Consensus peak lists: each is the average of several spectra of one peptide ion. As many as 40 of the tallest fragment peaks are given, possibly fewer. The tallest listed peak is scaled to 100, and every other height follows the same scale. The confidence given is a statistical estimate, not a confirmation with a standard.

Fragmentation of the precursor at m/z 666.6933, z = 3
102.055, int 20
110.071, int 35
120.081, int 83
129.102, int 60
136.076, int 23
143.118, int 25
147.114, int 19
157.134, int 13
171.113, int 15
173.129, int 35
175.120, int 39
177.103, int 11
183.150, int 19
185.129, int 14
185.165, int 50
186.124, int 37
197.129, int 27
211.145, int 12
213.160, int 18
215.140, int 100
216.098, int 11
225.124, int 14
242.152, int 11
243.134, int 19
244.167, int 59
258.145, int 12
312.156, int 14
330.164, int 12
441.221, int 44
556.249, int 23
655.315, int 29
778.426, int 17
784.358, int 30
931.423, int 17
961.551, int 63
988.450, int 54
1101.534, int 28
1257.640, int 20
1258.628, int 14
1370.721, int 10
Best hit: ELSLGKLGVLGFEVDHER
Reliability: very high
PTMs: none
Theoretical neutral mass: 1997.0582 Da
Protein: Acetate kinase (ackA, P0A6A3)
Residues: 343-360
Order not fixed by the main ion series: E1-L2, G5-K6, G8-V9, H16-E17
Ion assignments: {"215.140": "a2", "120.081": "imm(F)", "988.450": "y8", "185.165": "int(VL-CO)", "441.221": "y3", "175.120": "y1", "186.124": "int(GK)", "110.071": "imm(H)", "784.358": "y6", "655.315": "y5", "1101.534": "y9", "143.118": "int(LG-CO)", "556.249": "y4", "1257.640": "y11", "102.055": "a1", "243.134": "b2", "213.160": "int(VL)", "778.426": "y14^2+", "931.423": "y7", "171.113": "int(LG)", "225.124": "b2-H2O", "1258.628": "y11 isotope", "312.156": "b3-H2O", "258.145": "int(SLG)", "330.164": "b3", "1370.721": "y12"}

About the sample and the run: Organism: Escherichia coli. Fragmentation used: HCD.